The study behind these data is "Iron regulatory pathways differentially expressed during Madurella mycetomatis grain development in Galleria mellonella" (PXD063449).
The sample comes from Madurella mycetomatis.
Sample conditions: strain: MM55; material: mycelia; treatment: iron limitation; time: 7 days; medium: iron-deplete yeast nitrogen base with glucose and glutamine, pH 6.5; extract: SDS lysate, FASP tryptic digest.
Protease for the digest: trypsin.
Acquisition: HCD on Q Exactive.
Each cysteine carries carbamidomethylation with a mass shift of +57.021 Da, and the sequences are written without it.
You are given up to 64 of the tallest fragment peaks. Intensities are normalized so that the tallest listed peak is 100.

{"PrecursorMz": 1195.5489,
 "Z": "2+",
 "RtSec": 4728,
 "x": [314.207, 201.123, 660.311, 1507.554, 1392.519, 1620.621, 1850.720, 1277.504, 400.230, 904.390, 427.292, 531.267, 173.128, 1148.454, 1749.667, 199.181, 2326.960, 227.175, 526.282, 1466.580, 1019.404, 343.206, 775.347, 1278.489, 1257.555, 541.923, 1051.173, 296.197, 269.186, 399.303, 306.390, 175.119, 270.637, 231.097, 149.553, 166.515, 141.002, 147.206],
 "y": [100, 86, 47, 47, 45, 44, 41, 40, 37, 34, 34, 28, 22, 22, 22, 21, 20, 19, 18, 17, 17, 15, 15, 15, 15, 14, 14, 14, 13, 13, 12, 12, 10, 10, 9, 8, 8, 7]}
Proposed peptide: SLLILTEIDDEEDEDEMGPAR [99%]
Modified residues: none
Elemental formula: C99H160N24O42S
Calculated mass: 2389.0843 Da
Backbone bonds with an ion: 18 of 20
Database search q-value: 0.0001
From protein: Importin subunit beta-4 (MMYC01_200851, A0A175WGT3)
Location: 303-323
Taxon: Madurella mycetomatis
Observed mass: 2389.083 Da
Matched peaks: b3 (314.207), b2 (201.123), y6 (660.311), y13 (1507.554), y12 (1392.519), y14 (1620.621), y16 (1850.720), y11 (1277.504), y4 (400.230), y8 (904.390), b4 (427.292), y5 (531.267), a2 (173.128), y10 (1148.454), y15 (1749.667), LL-CO internal (199.181), LL internal (227.175), y9 (1019.404), y3 (343.206), y7 (775.347), b3-H2O (296.197), y1 (175.119), TE internal (231.097)